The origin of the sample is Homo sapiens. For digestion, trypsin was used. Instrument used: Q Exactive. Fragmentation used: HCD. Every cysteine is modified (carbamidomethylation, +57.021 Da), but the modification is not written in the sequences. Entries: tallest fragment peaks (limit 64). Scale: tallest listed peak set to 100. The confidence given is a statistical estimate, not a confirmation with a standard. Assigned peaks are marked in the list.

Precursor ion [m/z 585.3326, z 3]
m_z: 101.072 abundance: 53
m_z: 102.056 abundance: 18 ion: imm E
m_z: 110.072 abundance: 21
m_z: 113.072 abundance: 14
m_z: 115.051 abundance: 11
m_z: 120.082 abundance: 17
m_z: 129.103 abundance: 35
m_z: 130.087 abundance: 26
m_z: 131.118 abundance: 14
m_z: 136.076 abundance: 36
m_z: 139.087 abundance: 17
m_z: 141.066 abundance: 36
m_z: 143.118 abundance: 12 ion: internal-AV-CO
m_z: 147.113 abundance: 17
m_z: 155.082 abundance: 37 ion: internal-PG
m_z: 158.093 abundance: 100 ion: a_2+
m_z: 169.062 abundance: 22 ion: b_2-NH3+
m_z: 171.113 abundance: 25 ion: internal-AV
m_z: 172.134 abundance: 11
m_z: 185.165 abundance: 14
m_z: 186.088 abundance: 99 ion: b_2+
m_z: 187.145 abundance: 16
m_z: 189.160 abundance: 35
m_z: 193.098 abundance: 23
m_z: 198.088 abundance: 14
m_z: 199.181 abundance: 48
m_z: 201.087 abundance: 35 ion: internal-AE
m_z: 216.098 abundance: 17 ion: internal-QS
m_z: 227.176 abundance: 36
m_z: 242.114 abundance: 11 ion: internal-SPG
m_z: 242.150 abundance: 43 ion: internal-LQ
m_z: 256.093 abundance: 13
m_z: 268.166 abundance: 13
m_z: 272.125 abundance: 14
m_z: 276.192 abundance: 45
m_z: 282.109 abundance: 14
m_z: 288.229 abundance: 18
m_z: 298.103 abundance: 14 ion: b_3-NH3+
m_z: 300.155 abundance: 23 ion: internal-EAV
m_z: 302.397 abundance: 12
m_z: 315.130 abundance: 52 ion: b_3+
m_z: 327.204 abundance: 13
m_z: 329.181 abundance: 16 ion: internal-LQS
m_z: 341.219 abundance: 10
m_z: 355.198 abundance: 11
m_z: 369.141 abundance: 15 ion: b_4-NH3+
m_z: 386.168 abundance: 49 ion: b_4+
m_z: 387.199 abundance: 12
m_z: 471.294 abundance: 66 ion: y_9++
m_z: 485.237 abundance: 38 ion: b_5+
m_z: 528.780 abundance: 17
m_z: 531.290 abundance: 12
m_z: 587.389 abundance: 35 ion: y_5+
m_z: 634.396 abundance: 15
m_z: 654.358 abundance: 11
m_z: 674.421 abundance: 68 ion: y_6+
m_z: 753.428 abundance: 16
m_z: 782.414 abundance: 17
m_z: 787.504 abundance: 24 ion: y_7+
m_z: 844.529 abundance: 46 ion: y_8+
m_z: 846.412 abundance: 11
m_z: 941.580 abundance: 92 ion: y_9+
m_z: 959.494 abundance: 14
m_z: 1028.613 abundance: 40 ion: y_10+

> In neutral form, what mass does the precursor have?
1752.976 Da = 3 × (m/z − 1.00728).

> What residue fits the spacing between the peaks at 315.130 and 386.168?
A residue mass of 71.037, that of alanine (A), matches the observed gap of 71.038.

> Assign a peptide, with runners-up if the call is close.
#1 NAEAVLQSPGLSGKVKR 90%

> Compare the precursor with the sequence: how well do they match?
theoretical_mz=585.3355; error=-4.9 ppm.

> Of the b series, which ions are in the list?
b2, b3, b4 and b5.